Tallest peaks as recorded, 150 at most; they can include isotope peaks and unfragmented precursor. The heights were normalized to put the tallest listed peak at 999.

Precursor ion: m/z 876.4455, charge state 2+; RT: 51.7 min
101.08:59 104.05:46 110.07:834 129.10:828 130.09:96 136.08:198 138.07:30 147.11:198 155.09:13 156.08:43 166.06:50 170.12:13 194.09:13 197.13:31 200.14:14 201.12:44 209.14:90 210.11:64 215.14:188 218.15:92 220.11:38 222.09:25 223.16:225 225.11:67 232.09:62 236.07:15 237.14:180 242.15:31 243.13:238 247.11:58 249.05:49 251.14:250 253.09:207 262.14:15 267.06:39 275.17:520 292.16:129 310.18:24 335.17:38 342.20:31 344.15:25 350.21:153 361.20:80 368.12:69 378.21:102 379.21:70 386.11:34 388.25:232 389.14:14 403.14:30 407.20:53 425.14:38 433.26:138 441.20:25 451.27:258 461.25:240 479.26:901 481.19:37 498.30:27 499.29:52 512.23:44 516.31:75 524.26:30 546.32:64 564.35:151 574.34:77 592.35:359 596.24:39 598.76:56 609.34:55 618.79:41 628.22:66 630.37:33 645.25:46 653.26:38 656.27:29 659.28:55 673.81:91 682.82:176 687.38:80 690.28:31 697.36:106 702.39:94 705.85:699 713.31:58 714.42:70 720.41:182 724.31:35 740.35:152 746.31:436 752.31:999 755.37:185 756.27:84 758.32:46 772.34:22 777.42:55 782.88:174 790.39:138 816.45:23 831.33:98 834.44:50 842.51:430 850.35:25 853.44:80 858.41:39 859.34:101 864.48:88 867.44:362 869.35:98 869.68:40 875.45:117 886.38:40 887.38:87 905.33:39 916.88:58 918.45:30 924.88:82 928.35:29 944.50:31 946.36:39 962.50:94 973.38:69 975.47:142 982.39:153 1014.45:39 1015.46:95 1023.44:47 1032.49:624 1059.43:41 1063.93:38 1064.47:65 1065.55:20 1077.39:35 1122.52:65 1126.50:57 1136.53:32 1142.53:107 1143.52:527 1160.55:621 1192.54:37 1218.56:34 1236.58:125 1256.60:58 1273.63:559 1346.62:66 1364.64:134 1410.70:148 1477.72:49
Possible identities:
1. EIVHIQGGQCGNQIGAK: 99%
Modifications: none
Calculated mass: 1750.8785 Da
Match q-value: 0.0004
Peak labels: imm H 110.07 | y1-H2O+ 129.10 | y1-NH3+ 130.09 | y1+ 147.11 | y2-H2O+ 200.14 | y2-NH3+ 201.12 | a2+ 215.14 | y2+ 218.15 | internal-VH 237.14 | internal-IQ 242.15 | b2+ 243.13 | y3+ 275.17 | b3+ 342.20 | internal-HIQ 379.21 | y4+ 388.25 | internal-QCGN 403.14 | a4+ 451.27 | b4-H2O+ 461.25 | b4+ 479.26 | y5-NH3+ 499.29 | b10-H2O++ 524.26 | a5+ 564.35 | b5-H2O+ 574.34 | b5+ 592.35 | b12++ 618.79 | y6+ 630.37 | b13-H2O++ 673.81 | b13++ 682.82 | y7+ 687.38 | b6-H2O+ 702.39 | y14++ 705.85 | b6+ 720.41 | y15++ 755.37 | b7+ 777.42 | y8+ 790.39 | b8+ 834.44 | precursor-H2O++ 867.44 | y9+ 918.45 | b9-H2O+ 944.50 | b9+ 962.50 | y10+ 975.47 | y11-NH3+ 1015.46 | y11+ 1032.49 | y12-NH3+ 1143.52 | y12+ 1160.55 | b12-H2O+ 1218.56 | b12+ 1236.58 | y13-NH3+ 1256.60 | y13+ 1273.63 | b13-H2O+ 1346.62 | b13+ 1364.64 | y14+ 1410.70 | b14+ 1477.72

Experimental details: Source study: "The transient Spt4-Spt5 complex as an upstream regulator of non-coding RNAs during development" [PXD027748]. The origin of the sample is Paramecium tetraurelia. The sample was digested using trypsin. Measurements were performed with Q Exactive as the instrument.